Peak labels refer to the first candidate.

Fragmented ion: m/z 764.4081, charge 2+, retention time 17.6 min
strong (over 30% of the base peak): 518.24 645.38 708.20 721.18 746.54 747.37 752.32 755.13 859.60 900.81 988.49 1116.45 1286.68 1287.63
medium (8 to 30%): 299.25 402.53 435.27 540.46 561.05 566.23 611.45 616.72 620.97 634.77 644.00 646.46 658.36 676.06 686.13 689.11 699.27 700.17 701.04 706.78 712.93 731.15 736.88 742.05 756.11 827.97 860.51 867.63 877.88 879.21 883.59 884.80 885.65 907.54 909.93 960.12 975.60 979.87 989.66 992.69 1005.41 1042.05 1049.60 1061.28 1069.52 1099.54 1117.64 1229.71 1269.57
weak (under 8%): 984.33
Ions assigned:
y12²⁺: 708.20
y5: 645.38
y11: 1286.68
y9: 1116.45
y8: 988.49
y7: 859.60
y11 iso1: 1287.63
p-H2O²⁺: 755.13
y9 iso1: 1117.64
y7 iso1: 860.51
y10: 1229.71
b8: 883.59
y8 iso1: 989.66
y9-NH3: 1099.54
y11²⁺: 644.00
y3: 402.53
b5: 540.46
y5 iso1: 646.46
b3: 299.25
Top candidate: IKGIQEVDNEVQR (very strong)
Modified residues: none
Molecular formula: C64H110N20O23
Precursor error: -2.4 ppm
Explained intensity: 50%
Organism: Rattus norvegicus
Neutral mass: 1526.802 Da

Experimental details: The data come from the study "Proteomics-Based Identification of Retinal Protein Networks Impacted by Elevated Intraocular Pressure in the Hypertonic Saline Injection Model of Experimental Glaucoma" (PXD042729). Taxon: Rattus norvegicus. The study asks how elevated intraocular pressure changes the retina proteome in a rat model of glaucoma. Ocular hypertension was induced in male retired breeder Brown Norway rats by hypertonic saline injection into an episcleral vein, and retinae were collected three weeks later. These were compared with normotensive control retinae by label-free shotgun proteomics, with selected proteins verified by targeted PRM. Retinal protein extraction, reduction, alkylation and trypsin digestion; nanoLC on a 15 cm EASY-Spray PepMap C18 column with a 2 h gradient; data-dependent CID MS/MS on an LTQ Orbitrap Velos Pro; two technical repeats per sample. Conditions of this sample: strain: Brown Norway; material: retina; health: ocular hypertension; treatment: hypertonic saline episcleral vein injection; time: 3 weeks after ocular hypertension. Enzyme: trypsin. MS/MS acquired on LTQ Orbitrap Velos. Fragment m/z values are accurate only to about 0.5.